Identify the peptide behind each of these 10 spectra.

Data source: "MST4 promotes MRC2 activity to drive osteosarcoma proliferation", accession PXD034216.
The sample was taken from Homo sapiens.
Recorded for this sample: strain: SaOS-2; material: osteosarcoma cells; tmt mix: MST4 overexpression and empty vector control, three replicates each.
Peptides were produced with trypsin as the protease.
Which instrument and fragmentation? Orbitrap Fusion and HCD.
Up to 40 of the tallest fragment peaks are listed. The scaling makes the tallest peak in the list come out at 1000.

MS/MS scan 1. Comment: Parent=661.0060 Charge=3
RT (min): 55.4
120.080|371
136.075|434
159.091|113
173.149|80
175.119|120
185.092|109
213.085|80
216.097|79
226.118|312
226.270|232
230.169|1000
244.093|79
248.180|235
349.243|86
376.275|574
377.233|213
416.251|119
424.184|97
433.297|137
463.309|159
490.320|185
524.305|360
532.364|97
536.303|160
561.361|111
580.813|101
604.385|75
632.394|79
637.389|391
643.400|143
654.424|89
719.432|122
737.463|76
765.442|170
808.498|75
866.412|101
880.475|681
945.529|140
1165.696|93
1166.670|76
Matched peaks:
whole tag 230.169
y1 376.275
y2 536.303
b1 416.251
immonium W 159.091
Putative IDs:
1. [TMT6plex]-WC[Carbamidomethyl]WVDEAGVIC[Carbamidomethyl]K[TMT6plex] | fairly confident, 90%

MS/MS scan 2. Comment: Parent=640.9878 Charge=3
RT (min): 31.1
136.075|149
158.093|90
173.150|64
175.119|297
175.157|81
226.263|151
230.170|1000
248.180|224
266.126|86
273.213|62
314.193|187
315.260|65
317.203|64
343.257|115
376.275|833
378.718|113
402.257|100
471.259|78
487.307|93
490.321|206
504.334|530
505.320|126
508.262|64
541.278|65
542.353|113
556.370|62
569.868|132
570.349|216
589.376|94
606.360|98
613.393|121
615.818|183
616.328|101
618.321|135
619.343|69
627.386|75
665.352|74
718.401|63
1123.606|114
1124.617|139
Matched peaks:
whole tag 230.170
y1 376.275
b2 490.321
b3(2+) 314.193
y2 505.320
b1 343.257
b4(2+) 378.718
y2-18 487.307
b6(2+) 471.259
b3 627.386
y3 665.352
a1 315.260
Putative IDs:
1. [TMT6plex]-IFHEANADEC[Carbamidomethyl]EK[TMT6plex] | confident, 99%

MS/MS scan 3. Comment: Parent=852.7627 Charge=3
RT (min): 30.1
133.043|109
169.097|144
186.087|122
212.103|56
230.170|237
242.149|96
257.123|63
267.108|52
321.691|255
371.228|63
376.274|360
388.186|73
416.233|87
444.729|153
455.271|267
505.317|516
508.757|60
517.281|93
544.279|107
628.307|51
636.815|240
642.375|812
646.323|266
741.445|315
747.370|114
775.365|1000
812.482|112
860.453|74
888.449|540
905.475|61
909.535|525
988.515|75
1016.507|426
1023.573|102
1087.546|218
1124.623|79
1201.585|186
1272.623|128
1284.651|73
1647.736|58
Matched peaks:
b5 775.365
y3 642.375
b6 888.449
y6 909.535
y2 505.317
b7 1016.507
y1 376.274
y4 741.445
y6(2+) 455.271
b4 646.323
y3(2+) 321.691
whole tag 230.170
b8 1087.546
b9 1201.585
internal PA 169.097
b10 1272.623
internal AN 186.087
a5 747.370
y5 812.482
immonium C(cam) 133.043
y7 1023.573
internal LQ 242.149
b3 517.281
b2 416.233
y8 1124.623
a7 988.515
a6 860.453
y9 1284.651
y4(2+) 371.228
internal ANA 257.123
b13 1647.736
internal NP 212.103
internal HE 267.108
b4-18 628.307
Putative IDs:
1. [TMT6plex]-GETEELQANAC[Carbamidomethyl]TNPAVHEK[TMT6plex] | confident, 99%

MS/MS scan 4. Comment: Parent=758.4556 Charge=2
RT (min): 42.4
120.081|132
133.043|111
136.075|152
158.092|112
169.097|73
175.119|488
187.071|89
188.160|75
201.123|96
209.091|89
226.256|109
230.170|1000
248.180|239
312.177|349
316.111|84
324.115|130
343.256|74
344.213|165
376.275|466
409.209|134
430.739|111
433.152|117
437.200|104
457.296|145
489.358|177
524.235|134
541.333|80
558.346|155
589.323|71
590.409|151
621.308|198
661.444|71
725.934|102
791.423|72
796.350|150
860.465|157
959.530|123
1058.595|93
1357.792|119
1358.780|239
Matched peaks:
whole tag 230.170
y1 175.119
b7 860.465
b8 959.530
y1-17 158.092
b9 1058.595
b4 589.323
Putative IDs:
1. [TMT6plex]-GSQSTVAVVVLAR | fairly confident, 90%

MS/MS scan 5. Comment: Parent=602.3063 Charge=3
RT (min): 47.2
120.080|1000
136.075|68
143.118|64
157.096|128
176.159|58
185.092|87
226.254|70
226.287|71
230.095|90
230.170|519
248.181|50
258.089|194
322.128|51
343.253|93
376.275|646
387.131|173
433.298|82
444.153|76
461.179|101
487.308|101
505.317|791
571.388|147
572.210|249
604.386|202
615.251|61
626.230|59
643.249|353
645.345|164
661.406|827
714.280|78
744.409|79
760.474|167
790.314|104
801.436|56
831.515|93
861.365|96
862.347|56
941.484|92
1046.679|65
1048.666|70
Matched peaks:
immonium F 120.080
y4 661.406
y2 505.317
y1 376.275
whole tag 230.170
internal PC[Carbamidomethyl]EGQA 643.249
internal PC[Carbamidomethyl]EGQ 572.210
y3 604.386
internal PC[Carbamidomethyl] 258.089
internal PC[Carbamidomethyl]E 387.131
y5 760.474
a2 157.096
y2-18 487.308
y6 831.515
internal PC[Carbamidomethyl]-28 230.095
b2 185.092
internal PC[Carbamidomethyl]EG 444.153
Putative IDs:
1. [Acetyl]-AAPC[Carbamidomethyl]EGQAFAVGVEK[TMT6plex] | confident, 99%

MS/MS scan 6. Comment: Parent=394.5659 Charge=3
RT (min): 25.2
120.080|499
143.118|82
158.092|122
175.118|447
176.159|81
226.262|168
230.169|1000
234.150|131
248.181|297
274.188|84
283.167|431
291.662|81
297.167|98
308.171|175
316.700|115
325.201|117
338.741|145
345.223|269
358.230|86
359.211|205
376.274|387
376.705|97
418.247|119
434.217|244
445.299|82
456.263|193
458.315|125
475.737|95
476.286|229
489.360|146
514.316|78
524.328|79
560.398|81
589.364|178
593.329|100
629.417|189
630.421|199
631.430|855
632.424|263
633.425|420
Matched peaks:
whole tag 230.169
y1 175.118
y4 476.286
b1 359.211
b2 456.263
y5 589.364
y1-17 158.092
b3 593.329
b3(2+) 297.167
Putative IDs:
1. [TMT6plex]-EPHISTLR | fairly confident, 95%

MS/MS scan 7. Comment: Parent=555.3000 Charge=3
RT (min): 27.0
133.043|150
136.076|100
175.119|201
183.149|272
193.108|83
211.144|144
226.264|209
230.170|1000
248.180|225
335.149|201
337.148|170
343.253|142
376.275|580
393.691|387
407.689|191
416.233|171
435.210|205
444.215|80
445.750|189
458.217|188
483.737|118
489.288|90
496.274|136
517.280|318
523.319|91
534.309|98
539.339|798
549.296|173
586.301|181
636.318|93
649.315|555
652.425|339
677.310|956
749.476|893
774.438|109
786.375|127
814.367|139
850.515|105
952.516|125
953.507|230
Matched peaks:
whole tag 230.170
b4 677.310
y4 749.476
y2 539.339
y1 376.275
a4 649.315
y3 652.425
b3 517.280
internal PL-28 183.149
b5(2+) 407.689
b6(2+) 458.217
parent-18(3+) 549.296
b2 416.233
immonium C(cam) 133.043
internal PL 211.144
b5 814.367
a5 786.375
y5 850.515
immonium Y 136.076
a3 489.288
Putative IDs:
1. [TMT6plex]-GETC[Carbamidomethyl]HTPLYK[TMT6plex] | confident, 99%

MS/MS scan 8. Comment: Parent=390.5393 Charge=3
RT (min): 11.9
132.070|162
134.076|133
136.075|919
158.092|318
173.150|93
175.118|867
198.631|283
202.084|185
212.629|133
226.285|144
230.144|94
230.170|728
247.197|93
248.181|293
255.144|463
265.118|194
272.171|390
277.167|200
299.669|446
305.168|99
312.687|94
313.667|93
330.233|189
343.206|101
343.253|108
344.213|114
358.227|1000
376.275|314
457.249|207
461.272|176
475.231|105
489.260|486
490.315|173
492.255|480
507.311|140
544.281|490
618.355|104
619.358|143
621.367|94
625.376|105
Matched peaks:
b1 358.227
y1 175.118
whole tag 230.170
y5 544.281
b2 489.260
y2-17 255.144
y2 272.171
y1-17 158.092
y4 457.249
a1 330.233
a2 461.272
y3 343.206
b3(2+) 313.667
Putative IDs:
1. [TMT6plex]-QMHSNAPR | confident, 99%

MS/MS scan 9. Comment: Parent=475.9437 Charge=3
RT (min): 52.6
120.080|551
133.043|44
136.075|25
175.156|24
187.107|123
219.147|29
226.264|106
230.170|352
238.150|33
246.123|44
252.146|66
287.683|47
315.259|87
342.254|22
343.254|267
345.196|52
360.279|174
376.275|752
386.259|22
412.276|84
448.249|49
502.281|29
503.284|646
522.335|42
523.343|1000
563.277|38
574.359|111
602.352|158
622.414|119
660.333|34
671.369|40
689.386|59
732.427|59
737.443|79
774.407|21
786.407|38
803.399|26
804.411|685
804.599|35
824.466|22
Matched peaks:
y2 523.343
y1 376.275
b5 804.411
b2 503.284
immonium F 120.080
whole tag 230.170
b1 343.254
b3 602.352
internal VS 187.107
y3 622.414
a3 574.359
a1 315.259
y4 737.443
b4 689.386
immonium C(cam) 133.043
b4-18 671.369
b5-18 786.407
y5 824.466
Putative IDs:
1. [TMT6plex]-LC[Carbamidomethyl]VSDVFK[TMT6plex] | confident, 99%

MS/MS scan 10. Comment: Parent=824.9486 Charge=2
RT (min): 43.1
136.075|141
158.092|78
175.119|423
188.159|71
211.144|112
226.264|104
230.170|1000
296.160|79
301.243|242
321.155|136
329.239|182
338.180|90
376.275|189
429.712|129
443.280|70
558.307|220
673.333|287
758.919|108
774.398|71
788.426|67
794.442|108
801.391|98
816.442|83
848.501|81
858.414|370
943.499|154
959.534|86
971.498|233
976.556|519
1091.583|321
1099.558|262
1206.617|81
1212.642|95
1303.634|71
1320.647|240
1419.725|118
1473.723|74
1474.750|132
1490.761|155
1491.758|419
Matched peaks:
whole tag 230.170
y8 976.556
y1 175.119
b6 858.414
y9 1091.583
b4 673.333
b8 1099.558
a1 301.243
y11 1320.647
b7 971.498
b3 558.307
b1 329.239
a7 943.499
immonium Y 136.075
y2-17 321.155
b5 801.391
b9 1212.642
y2 338.180
y8-17 959.534
y7 848.501
y10 1206.617
y1-17 158.092
y11-17 1303.634
b2 443.280
Putative IDs:
1. [TMT6plex]-VNDDQGLQLVYR | confident, 99%